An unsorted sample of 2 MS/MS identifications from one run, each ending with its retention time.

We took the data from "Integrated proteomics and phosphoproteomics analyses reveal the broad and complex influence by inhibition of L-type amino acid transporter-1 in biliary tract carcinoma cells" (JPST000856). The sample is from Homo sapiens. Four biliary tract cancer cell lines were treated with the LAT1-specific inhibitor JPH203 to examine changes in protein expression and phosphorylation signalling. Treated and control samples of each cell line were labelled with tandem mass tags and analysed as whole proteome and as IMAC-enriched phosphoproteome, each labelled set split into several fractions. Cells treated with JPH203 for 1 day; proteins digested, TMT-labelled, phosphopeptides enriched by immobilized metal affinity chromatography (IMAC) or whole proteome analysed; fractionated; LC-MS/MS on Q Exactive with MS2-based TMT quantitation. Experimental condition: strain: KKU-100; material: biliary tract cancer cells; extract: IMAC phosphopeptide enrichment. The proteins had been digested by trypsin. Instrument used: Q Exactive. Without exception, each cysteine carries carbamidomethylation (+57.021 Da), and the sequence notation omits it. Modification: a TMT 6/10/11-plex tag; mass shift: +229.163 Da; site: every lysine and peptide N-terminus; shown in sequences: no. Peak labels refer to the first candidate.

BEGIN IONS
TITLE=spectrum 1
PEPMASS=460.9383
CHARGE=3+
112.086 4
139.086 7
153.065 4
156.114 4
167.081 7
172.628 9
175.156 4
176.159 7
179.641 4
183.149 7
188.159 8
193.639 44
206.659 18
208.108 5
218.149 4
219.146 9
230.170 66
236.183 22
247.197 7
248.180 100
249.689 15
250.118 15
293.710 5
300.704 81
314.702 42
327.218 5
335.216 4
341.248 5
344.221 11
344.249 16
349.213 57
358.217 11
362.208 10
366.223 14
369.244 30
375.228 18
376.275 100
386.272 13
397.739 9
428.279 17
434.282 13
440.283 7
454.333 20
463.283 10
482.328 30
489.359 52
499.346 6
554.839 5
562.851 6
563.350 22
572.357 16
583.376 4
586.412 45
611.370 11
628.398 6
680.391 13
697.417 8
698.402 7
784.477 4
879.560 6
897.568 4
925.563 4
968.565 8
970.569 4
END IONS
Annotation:
- 376.28: y1
- 489.36: y2
- 586.41: y3
- 293.71: y3^2
- 386.27: b1
- 193.64: b1^2
- 628.40: b3
- 314.70: b3^2
- 784.48: y5-H3PO4
- 897.57: y6-H3PO4
- 482.33: b2-NH3
- 611.37: b3-NH3
- 697.42: b4-H3PO4
- 349.21: b4-H3PO4^2
- 397.74: b5-H3PO4^2
- 428.28: p-H3PO4^3
- 112.09: imm. R-NH3
- 230.17: cleaved tag
Likeliest peptide: RIES[Phospho]PLK
Estimated probability: 99%
RT (min): 49.4

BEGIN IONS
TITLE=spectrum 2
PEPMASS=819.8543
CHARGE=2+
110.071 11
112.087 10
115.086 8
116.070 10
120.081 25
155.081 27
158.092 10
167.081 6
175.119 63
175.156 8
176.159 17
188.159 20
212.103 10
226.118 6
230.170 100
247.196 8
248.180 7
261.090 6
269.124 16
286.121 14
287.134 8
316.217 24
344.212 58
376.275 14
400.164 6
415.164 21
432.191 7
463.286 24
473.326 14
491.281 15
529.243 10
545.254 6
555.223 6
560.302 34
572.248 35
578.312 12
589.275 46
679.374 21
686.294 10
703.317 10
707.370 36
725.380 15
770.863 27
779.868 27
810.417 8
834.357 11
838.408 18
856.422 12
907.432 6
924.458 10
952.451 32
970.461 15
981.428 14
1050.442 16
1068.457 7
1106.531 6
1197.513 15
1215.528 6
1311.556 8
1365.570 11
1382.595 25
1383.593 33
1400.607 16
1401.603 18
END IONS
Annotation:
- 175.12: y1
- 589.28: y5
- 703.32: y6
- 834.36: y7
- 981.43: y8
- 344.21: b1
- 491.28: b2
- 158.09: y1-NH3
- 287.13: y2-NH3
- 572.25: y5-NH3
- 686.29: y6-NH3
- 1197.51: y10-H3PO4
- 560.30: b3-H3PO4
- 707.37: b4-H3PO4
- 838.41: b5-H3PO4
- 952.45: b6-H3PO4
- 1106.53: b8-H3PO4
- 316.22: a1
- 463.29: a2
- 770.86: p-H3PO4^2
- 155.08: internal PG
- 212.10: internal NP
- 261.09: internal ME
- 269.12: internal NPG
- 286.12: internal PGM
- 400.16: internal MNPG
- 415.16: internal PGME
- 112.09: imm. R-NH3
- 120.08: imm. F
- 230.17: cleaved tag
Likeliest peptide: NFS[Phospho]FMNPGMER
Estimated probability: 99%
RT (min): 78.2